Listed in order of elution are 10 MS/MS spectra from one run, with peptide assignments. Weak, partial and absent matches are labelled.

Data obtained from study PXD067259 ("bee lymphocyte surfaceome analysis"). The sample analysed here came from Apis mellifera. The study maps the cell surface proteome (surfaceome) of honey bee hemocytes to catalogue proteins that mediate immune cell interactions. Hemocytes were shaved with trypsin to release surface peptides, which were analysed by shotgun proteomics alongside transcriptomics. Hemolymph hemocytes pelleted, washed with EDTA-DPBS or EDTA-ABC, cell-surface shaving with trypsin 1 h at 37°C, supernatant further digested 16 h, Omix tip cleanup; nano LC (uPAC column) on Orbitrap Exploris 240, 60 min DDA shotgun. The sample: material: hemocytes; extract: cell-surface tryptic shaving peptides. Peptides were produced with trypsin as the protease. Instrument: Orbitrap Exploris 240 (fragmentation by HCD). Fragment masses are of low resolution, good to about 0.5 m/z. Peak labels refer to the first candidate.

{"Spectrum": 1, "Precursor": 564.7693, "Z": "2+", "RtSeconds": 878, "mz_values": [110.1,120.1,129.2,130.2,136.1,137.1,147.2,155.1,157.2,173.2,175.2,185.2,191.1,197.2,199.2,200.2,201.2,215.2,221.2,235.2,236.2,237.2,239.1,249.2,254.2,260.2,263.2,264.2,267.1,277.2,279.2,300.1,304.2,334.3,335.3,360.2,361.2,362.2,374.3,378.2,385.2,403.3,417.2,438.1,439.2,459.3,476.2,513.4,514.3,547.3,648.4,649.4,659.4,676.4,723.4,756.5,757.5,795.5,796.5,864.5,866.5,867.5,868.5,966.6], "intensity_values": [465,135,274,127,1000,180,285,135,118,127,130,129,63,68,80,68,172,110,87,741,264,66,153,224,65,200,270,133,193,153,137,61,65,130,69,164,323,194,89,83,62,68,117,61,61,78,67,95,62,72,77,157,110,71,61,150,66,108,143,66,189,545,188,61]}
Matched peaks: {"immonium F": 120.1, "y1-H2O": 157.2, "y1": 175.2, "a2": 235.2, "b2": 263.2, "y2": 304.2, "b3": 334.3, "y3": 361.2, "y4-NH3": 459.3, "y4": 476.2, "y5": 547.3, "y6": 648.4, "y7": 795.5, "y8": 866.5}
Sequence: YVAFTADGER
Posterior probability: 99%
Share of listed intensity explained: 24%

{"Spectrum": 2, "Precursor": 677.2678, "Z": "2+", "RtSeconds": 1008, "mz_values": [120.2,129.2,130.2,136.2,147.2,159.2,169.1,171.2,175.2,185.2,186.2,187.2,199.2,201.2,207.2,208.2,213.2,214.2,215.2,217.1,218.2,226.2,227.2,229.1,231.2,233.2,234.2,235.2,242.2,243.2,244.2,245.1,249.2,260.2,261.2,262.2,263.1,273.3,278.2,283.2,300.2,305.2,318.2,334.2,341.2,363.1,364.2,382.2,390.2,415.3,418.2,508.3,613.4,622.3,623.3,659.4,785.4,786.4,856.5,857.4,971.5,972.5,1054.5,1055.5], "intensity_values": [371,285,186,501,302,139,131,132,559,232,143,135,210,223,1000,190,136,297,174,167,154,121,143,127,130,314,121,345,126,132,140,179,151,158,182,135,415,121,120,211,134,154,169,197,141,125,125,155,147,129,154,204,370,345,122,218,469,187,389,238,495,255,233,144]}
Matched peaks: {"immonium F": 120.2, "immonium Y": 136.2, "y1": 175.2, "a2": 207.2, "b2-H2O": 217.1, "b2": 235.2, "b3-H2O": 364.2, "b3": 382.2, "y4": 508.3, "y5": 622.3, "y5 13C": 623.3, "y6": 785.4, "y6 13C": 786.4, "y7": 856.5, "y7 13C": 857.4, "y8": 971.5, "y8 13C": 972.5}
Sequence: SFM[+15.9949]DAYNSMDR selected as M+1
Posterior probability: 99%
Share of listed intensity explained: 41%

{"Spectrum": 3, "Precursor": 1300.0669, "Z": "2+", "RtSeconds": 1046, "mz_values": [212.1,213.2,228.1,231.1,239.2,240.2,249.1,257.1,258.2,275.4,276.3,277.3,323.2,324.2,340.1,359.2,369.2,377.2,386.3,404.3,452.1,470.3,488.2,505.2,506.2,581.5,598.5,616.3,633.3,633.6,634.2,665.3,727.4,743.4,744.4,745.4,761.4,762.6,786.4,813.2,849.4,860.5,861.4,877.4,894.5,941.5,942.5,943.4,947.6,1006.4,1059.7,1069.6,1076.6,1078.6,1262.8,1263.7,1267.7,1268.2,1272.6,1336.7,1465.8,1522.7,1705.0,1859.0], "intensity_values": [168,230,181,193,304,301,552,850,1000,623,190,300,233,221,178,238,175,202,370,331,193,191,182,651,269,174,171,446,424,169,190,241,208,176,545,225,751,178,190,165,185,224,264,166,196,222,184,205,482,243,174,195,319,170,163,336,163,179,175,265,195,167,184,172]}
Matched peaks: {"a2": 249.1, "y2-H2O": 257.1, "y2": 275.4, "b2": 277.3, "y3-H2O": 386.3, "y3": 404.3, "y4-NH3": 488.2, "y4": 505.2, "y4 13C": 506.2, "y5": 633.3, "y6-H2O": 743.4, "y6-NH3": 744.4, "y6-NH3 13C": 745.4, "y6": 761.4, "y6 13C": 762.6, "a7": 849.4, "y7 or b7-NH3": 860.5, "b7": 877.4, "y8": 947.6, "y9-NH3": 1059.7, "y9": 1076.6, "y18-H2O^2": 1078.6, "y10": 1262.8}
Sequence: YIM[+15.9949]DNSHQQSDWESVQQTEQK selected as M+2
Posterior probability: 45%
Alternatives: YIM[+15.9949]DNSHQ[+0.9840]QSDWESVQQTEQK selected as M+1 - 45%

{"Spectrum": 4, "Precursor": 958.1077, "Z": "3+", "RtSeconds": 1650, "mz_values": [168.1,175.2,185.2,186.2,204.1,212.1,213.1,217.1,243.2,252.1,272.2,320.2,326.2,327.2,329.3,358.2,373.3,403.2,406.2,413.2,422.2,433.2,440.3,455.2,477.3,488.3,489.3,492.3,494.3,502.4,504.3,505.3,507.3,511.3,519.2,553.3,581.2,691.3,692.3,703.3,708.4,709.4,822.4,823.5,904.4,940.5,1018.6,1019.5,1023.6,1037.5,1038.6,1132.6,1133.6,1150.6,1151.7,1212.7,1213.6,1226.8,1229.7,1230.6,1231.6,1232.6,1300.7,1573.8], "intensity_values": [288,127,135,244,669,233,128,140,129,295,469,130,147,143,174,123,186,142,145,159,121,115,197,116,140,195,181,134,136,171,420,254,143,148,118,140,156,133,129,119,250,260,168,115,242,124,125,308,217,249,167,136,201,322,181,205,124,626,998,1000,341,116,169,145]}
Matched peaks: {"y1": 175.2, "b2": 252.1, "y2": 272.2, "y3": 373.3, "b8^2": 440.3, "b4-NH3": 477.3, "b4": 494.3, "y4": 502.4, "b10^2": 519.2, "a5": 553.3, "b5": 581.2, "b6-H2O": 691.3, "y6": 703.3, "b6": 709.4, "b7": 822.4, "b7 13C": 823.5, "y8": 904.4, "b20-H2O^2 or y9": 1018.6, "b10-H2O": 1019.5, "b10": 1037.5, "b10 13C": 1038.6, "y10 or b11-H2O": 1132.6, "b11-NH3": 1133.6, "b11": 1150.6, "b11 13C": 1151.7, "y11-NH3": 1212.7, "y11-NH3 13C": 1213.6, "y11": 1229.7, "y15": 1573.8}
Sequence: NHNQSQLGSALFGDTAPNNSNSNETPR selected as M+2
Posterior probability: 99%
Share of listed intensity explained: 44%

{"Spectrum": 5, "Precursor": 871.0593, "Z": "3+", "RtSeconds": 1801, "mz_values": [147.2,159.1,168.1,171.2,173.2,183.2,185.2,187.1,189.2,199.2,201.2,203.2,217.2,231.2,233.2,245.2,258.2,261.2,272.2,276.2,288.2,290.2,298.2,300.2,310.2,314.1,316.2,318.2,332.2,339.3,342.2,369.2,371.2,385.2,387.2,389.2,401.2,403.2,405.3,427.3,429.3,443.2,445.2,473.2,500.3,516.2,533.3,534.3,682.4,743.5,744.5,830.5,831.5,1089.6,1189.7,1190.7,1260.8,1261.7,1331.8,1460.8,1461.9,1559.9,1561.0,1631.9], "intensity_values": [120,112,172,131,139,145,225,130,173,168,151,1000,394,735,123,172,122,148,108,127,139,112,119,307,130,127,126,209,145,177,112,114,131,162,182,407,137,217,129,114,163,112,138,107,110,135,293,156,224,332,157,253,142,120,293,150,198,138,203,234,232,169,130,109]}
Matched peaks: {"y1": 147.2, "a2": 203.2, "b2": 231.2, "y2-H2O": 258.2, "y2": 276.2, "a3": 290.2, "b3-H2O": 300.2, "b3": 318.2, "y3-H2O": 387.2, "y3": 405.3, "b4-H2O": 429.3, "b5-H2O": 500.3, "y4": 533.3, "y6": 743.5, "y6 13C": 744.5, "y7": 830.5, "y7 13C": 831.5, "y10": 1189.7, "y11": 1260.8, "y11 13C": 1261.7, "y12": 1331.8, "y13": 1460.8, "y13 13C": 1461.9, "y14": 1559.9, "y14 13C": 1561.0}
Sequence: TESEADESMAVEAATEESPIKEEK selected as M+1
Posterior probability: 99%
Share of listed intensity explained: 50%

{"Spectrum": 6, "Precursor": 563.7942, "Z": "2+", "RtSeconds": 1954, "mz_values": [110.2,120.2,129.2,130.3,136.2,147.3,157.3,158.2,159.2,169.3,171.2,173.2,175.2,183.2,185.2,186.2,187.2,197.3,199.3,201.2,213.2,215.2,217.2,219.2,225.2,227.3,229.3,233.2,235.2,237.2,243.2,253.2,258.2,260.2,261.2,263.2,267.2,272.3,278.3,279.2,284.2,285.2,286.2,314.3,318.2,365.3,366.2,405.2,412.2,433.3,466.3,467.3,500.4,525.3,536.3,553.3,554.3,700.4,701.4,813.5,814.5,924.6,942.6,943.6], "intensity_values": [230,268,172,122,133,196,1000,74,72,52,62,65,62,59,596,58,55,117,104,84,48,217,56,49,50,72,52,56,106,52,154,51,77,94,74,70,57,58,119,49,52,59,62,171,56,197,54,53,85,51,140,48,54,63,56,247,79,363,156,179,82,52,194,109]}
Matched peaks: {"immonium F": 120.2, "y1-H2O": 129.2, "y1": 147.3, "a2": 157.3, "b2": 185.2, "y2-H2O": 260.2, "y2": 278.3, "a3": 286.2, "b3": 314.3, "y3": 365.3, "y3 13C": 366.2, "y4": 466.3, "y4 13C": 467.3, "y5-NH3": 536.3, "y5": 553.3, "y5 13C": 554.3, "y6": 700.4, "y6 13C": 701.4, "y7": 813.5, "y7 13C": 814.5, "y8-H2O": 924.6, "y8": 942.6, "y8 13C": 943.6}
Sequence: ALEIFSTSMK
Posterior probability: 99%
Share of listed intensity explained: 59%

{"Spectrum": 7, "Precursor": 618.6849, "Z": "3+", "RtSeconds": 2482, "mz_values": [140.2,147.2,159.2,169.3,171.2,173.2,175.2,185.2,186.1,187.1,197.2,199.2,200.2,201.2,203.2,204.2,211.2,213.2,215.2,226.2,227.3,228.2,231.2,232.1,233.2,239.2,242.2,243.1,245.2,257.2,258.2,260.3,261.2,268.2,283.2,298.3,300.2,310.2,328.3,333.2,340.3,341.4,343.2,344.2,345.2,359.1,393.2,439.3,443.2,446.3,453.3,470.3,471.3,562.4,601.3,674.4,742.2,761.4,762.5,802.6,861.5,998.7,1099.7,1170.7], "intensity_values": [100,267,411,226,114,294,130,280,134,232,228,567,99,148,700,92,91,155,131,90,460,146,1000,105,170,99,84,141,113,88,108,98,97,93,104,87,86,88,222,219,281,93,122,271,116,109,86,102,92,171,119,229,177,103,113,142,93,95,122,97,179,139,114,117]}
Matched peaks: {"y1": 147.2, "a2": 203.2, "b2": 231.2, "y2-H2O": 258.2, "y3": 333.2, "b3": 344.2, "b4-H2O": 439.3, "y4": 446.3, "y8": 861.5, "y9": 998.7, "y10": 1099.7, "y11": 1170.7}
Sequence: TEIILLATHTQSVLGEK selected as M+1
Posterior probability: 99%
Share of listed intensity explained: 30%

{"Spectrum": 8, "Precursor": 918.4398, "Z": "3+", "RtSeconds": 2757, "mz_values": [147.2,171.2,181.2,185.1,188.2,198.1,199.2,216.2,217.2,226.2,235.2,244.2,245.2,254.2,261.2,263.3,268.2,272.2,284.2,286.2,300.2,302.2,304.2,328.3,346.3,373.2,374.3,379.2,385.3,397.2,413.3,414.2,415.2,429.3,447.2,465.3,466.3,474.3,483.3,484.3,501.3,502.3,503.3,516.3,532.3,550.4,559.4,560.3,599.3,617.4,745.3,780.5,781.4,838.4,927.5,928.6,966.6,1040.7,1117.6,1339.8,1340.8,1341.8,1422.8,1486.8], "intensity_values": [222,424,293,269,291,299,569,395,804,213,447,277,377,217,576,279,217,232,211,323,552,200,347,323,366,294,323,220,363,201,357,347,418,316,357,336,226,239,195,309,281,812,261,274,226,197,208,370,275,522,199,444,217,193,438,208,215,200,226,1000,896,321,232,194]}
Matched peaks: {"y1": 147.2, "a2": 188.2, "b2-H2O": 198.1, "b2-NH3": 199.2, "b2": 216.2, "y2-NH3": 244.2, "y2": 261.2, "b3-NH3": 286.2, "y3": 374.3, "b4-NH3": 415.2, "b9^2": 483.3, "b5-H2O": 501.3, "y4": 502.3, "y4 13C": 503.3, "b6-NH3": 599.3, "y5": 617.4, "b7-H2O": 745.3, "y6": 780.5, "y6 13C": 781.4, "y7": 927.5, "y7 13C": 928.6, "y8": 1040.7, "y11": 1339.8, "y11 13C": 1340.8, "y12": 1486.8}
Sequence: QSSESPFTTSTIM[+15.9949]PSDIFYDKLNK selected as M+1
Posterior probability: 99%
Share of listed intensity explained: 45%

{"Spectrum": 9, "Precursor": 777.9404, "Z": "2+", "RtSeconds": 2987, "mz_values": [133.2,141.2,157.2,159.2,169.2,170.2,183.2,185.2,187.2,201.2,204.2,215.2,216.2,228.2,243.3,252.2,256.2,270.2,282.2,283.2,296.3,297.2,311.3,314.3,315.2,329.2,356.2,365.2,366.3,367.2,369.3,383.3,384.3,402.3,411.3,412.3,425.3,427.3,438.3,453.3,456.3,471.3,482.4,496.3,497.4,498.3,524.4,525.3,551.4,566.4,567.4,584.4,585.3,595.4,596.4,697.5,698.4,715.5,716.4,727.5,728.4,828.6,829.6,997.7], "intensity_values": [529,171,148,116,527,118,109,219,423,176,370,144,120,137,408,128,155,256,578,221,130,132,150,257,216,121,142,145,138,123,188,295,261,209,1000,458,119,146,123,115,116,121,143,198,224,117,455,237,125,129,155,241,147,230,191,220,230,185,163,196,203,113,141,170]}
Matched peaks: {"y1": 133.2, "b2-H2O": 183.2, "b2": 201.2, "y2": 204.2, "b3-H2O": 270.2, "b4-H2O": 369.3, "b5-H2O": 497.4, "b6-H2O": 584.4, "b7-H2O": 697.5, "b7-NH3": 698.4, "b7": 715.5, "y7": 727.5, "b8": 828.6}
Sequence: ISSVQSIIPALELAN
Posterior probability: 90%
Share of listed intensity explained: 22%

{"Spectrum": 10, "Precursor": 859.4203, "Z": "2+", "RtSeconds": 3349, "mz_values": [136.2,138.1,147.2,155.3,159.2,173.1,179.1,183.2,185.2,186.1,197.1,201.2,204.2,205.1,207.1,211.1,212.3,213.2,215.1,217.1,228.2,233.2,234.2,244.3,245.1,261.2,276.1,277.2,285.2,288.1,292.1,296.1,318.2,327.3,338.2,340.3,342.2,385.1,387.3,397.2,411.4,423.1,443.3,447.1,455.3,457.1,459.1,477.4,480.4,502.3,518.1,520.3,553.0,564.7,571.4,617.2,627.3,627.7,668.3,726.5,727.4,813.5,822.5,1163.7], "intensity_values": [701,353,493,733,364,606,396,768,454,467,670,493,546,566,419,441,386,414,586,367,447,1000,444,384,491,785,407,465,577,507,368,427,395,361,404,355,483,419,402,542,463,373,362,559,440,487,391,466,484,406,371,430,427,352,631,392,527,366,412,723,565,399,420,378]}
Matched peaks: {"y1": 147.2, "a2": 233.2, "b2": 261.2, "y2": 276.1, "y3": 423.1, "y5": 627.3, "y6": 726.5}
Sequence: FLDSDEVSVVGFFEK
Posterior probability: 75%